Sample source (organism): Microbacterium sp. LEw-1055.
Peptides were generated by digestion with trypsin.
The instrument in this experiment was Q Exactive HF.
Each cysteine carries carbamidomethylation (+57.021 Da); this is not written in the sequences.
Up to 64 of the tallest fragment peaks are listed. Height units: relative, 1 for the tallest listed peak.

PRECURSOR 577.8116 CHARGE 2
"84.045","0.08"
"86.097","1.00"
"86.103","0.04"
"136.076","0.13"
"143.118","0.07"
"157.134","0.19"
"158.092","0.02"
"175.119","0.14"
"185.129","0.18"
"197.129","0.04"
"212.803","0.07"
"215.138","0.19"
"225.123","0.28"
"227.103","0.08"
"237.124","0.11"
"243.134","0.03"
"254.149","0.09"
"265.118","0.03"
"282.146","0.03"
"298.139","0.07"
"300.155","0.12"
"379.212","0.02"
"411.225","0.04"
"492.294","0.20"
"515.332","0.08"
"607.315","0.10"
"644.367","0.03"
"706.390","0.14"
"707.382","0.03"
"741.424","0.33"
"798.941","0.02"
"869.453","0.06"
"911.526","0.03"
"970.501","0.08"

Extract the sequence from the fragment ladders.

In neutral form, the 2+ precursor at m/z 577.8116 has a mass of 1153.609 Da.

Here is the y series, read from the C-terminus and starting from water plus a proton (19.018):
y1 175.119: +156.101 = R
y3 379.212: +204.093 = a gap, perhaps F + G
y4 492.294: +113.082 = L/I
y5 607.315: +115.021 = D
y6 706.390: +99.075 = V
y7 869.453: +163.063 = Y
y8 970.501: +101.048 = T
Mass difference, last y ion to MH+: 184.11 = a gap, perhaps A + L/I

That gives (184.11 Da)TYVDL(204.093 Da)R; these steps do not settle the rest. L = Leu or Ile.

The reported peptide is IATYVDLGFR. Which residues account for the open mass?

The gap of 184.11 is IA, calculated 184.121.
The gap of 204.093 is GF, calculated 204.090.
Whole peptide: calculated 1153.613 Da, measured 1153.609.

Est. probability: 99%
What each peak is: y1 175.119, y3 379.212, y4 492.294, y5 607.315, y6 706.390, y7 869.453, y8 970.501, b2 185.129, y1-NH3 158.092, a2 157.134, internal TY-CO 237.124, internal TY 265.118, Imm-L/I 86.097, Imm-Y 136.076